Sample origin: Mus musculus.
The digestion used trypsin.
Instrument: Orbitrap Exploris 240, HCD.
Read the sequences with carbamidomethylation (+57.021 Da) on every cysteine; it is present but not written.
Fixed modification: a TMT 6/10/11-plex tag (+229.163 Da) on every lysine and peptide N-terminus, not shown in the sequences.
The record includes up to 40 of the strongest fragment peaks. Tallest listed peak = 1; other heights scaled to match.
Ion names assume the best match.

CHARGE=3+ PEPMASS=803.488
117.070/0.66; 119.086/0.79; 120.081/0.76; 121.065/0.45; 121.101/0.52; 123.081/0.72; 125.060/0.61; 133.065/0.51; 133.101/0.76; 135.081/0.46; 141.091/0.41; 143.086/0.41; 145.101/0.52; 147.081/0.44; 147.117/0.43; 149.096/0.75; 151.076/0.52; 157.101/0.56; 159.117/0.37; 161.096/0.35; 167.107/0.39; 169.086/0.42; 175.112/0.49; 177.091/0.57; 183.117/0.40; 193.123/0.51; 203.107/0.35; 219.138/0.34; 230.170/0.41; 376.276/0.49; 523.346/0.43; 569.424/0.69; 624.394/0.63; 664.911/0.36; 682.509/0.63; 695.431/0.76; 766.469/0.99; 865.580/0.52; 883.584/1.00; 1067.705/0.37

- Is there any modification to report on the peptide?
  No, there is none to report.

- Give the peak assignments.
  {"120.081": "imm(F)", "230.170": "cleaved tag", "376.276": "y1", "523.346": "y2", "569.424": "b3", "624.394": "y3", "682.509": "b4", "695.431": "y4", "766.469": "y5", "865.580": "b7-H2O", "883.584": "b7", "1067.705": "b9"}

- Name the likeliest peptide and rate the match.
    ILIIGGSIANFTNVAATFK: 99%

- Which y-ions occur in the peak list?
  y1, y2, y3, y4 and y5.

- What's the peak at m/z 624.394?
  m/z 624.394 is identified as y3, representing the last 3 residues (TFK), charge 1+.